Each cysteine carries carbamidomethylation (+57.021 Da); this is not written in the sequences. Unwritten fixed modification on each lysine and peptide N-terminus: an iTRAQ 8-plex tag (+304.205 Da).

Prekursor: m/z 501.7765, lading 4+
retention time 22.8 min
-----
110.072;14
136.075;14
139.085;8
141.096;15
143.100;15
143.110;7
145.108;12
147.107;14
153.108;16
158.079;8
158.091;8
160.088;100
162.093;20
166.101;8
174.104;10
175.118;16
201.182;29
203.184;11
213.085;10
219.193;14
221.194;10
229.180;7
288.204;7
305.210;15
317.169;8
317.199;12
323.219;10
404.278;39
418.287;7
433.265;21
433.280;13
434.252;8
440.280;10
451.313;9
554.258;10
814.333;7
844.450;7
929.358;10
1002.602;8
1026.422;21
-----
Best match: QIKPDMESYER, probability 0.90
Modifications: only the fixed ones | Elemental formula: C73[13C]14H142N22[15N]2O27S | Calculated monoisotopic mass: 2003.0607 Da | Bond coverage: 6 of 10 | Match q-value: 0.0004 | Source protein: Pre-mRNA-splicing factor SYF2 (Syf2, Q9D198) | Protein's organism: Mus musculus | Neutral mass: 2003.077 Da | Stretches of unproven order: I2-K3, M6-E7, S8-E10
Matched peaks: 433.265: b1, 1026.422: y8, 175.118: y1, 305.210: whole tag, 136.075: immonium Y, 554.258: y4, 929.358: y7, 158.091: y1-NH3, 814.333: y6

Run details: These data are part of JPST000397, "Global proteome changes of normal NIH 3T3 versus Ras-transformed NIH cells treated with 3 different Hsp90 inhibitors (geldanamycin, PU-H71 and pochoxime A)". Origin (species): Mus musculus. The sample: material: cultured fibroblast cells; time: 24 h treatment; medium: DMEM with 10% fetal bovine serum; mixed in run: normal NIH-3T3 and Ras-transformed NIH-3T3 cells treated with vehicle (DMSO), geldanamycin, PU-H71 or pochoxime A. Proteolytic enzyme: trypsin. Instrument = TripleTOF 5600.